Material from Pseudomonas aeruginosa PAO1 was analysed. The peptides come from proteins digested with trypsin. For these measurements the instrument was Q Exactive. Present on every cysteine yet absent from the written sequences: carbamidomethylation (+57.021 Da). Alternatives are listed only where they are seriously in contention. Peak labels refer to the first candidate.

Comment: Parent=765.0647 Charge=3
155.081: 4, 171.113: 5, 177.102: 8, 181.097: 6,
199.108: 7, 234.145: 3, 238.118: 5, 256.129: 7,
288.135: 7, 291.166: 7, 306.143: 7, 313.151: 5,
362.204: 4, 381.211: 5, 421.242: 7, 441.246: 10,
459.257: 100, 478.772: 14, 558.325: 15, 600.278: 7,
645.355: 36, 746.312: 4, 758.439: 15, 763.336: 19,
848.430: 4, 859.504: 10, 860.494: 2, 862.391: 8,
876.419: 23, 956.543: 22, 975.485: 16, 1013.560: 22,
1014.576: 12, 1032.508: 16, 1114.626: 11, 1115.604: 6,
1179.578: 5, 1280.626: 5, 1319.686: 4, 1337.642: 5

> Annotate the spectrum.
mz,ion
234.145,y2 +SK
291.166,y3 +G
362.204,y4 +A
459.257,y5 +P
558.325,y6 +V
645.355,y7 +S
758.439,y8 +L
956.543,y10 +PT
478.772,y10^2
1013.560,y11 +G
600.278,b6
763.336,b7 +Y
876.419,b8 +I
975.485,b9 +V
1032.508,b10 +G
1179.578,b11 +F
1280.626,b12 +T
1337.642,b13 +G
441.246,y5-18
421.242,y9-18^2
746.312,b7-17
848.430,a8
155.081,int. GP
171.113,int. PT-28
181.097,int. PT-18
199.108,int. PT
238.118,int. TGP-18
256.129,int. TGP
288.135,int. GFT-18
306.143,int. GFT
313.151,int. PAGS

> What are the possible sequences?
KDGQGNYIVGFTGPTLSVPAGSK (confidence 99%)

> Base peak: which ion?
Identity of m/z 459.257: y5 - the last 5 residues (PAGSK), charge 1+.

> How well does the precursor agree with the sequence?
A theoretical m/z of 765.0656 puts the error at -1.2 ppm.

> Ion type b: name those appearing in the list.
b6, b7, b8, b9, b10, b11, b12 and b13.